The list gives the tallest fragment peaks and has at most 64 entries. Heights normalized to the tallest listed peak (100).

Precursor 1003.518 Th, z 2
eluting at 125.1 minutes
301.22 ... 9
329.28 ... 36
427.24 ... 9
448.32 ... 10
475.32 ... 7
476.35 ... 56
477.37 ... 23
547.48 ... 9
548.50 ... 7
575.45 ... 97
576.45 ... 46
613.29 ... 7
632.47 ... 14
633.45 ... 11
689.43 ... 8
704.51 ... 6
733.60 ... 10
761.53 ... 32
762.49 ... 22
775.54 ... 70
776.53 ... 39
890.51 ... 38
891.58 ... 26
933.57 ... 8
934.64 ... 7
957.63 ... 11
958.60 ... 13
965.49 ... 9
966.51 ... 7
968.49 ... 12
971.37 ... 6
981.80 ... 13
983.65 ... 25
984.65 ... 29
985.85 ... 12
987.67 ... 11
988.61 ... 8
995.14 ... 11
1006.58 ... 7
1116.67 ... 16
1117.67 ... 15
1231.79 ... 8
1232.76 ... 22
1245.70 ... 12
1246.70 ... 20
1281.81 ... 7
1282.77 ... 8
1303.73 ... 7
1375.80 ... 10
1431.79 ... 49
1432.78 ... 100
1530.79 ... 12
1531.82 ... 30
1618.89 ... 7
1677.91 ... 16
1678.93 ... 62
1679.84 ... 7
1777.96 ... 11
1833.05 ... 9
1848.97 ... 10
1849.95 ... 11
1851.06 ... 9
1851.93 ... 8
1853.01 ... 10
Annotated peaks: 704.51: y6; 775.54: y7; 1116.67: y10; 1245.70: y11; 1431.79: y13; 1530.79: y14; 1677.91: y15; 329.28: b1; 476.35: b2; 632.47: b4; 761.53: b5; 890.51: b6; 1231.79: b9; 983.65: y9-H2O; 984.65: y9-NH3; 987.67: b7-H2O; 301.22: a1; 448.32: a2; 547.48: a3; 733.60: a5; 575.45: y5 or b3; 477.37: b2 isotope; 776.53: y7 isotope; 891.58: b6 isotope; 985.85: y9-NH3 isotope
Assignment: (tmt)-VFVGEEDPEAESVTLR
Certainty: 0.99
Other contenders: nothing close
Elemental formula: C85[13C]4H141N20[15N]O31; Intensity explained: 53%; From protein: Fermitin family homolog 3 (FERMT3, Q86UX7); Protein's organism: Homo sapiens; Neutral mass: 2005.021 Da

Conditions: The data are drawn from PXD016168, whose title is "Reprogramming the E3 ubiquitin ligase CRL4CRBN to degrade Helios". The sample was sourced from Homo sapiens. Sample details: run type: fraction series; strain: Jurkat; material: cells; health: T-cell acute lymphoblastic leukemia cell line; time: 4 hours; tmt channels: vehicle (DMSO) x3, ALV1 1 µM, ALV2 1 µM; fraction: 20. For digestion, trypsin was used. Fragmentation was carried out by CID, with Orbitrap Fusion Lumos as the instrument. Low-resolution MS/MS; allow 0.5 m/z on fragment masses.